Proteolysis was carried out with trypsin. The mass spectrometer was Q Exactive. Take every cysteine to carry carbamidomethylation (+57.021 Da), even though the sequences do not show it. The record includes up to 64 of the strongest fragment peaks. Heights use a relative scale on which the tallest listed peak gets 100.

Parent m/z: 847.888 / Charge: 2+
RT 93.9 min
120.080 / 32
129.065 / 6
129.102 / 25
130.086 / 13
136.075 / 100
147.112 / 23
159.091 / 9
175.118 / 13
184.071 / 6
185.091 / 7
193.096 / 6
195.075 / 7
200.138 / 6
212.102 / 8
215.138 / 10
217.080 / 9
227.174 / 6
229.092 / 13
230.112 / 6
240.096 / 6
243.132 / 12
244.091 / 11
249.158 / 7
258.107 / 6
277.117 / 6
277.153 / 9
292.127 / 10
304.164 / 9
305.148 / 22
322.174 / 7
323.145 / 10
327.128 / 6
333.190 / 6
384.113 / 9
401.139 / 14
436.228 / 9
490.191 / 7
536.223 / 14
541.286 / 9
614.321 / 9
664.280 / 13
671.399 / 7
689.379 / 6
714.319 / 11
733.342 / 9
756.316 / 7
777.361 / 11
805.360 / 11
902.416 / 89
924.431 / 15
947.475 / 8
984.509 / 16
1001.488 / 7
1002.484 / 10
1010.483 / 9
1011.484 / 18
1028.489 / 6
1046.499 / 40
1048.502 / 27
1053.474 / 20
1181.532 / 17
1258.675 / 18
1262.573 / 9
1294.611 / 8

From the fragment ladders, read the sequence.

The precursor at m/z 847.888 with charge 2+ has a neutral mass of 1693.761 Da.

y ions read from the C-terminal end; the starting point is water plus a proton (19.018):
y1 175.118: +156.100 = R
y ion 536.223: +361.105 = unidentified residues
y ion 664.280: +128.057 = Q
y ion 777.361: +113.081 = L/I
y ion 924.431: +147.070 = F
y ion 1053.474: +129.043 = E
y ion 1181.532: +128.058 = Q
y ion 1294.611: +113.079 = L/I
Interval from the last y ion to the full peptide (MH+): 400.16 = unidentified residues

The b series is read from the N-terminus and starts from a proton (1.007):
b2 229.092: +228.085 = a gap that could be M + P, or N + N
b4 401.139: +172.047 = a gap that could be D + G

Partial sequence: [228.085][172.047]LQEFLQ[361.105]R. I and L are not distinguished.

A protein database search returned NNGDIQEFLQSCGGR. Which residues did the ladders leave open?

NN accounts for the 228.085 gap (calc. 228.086).
GD accounts for the 172.047 gap (calc. 172.048).
SC[Carbamidomethyl]GG accounts for the 361.105 gap (calc. 361.106).
The peptide's calculated mass is 1693.748 Da.

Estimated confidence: fairly confident
Peaks accounted for: y1 at 175.12, y5 at 536.22, y6 at 664.28, y7 at 777.36, y8 at 924.43, y9 at 1053.47, y10 at 1181.53, y11 at 1294.61, b2 at 229.09, b4 at 401.14, b4-NH3 at 384.11, imm(F) at 120.08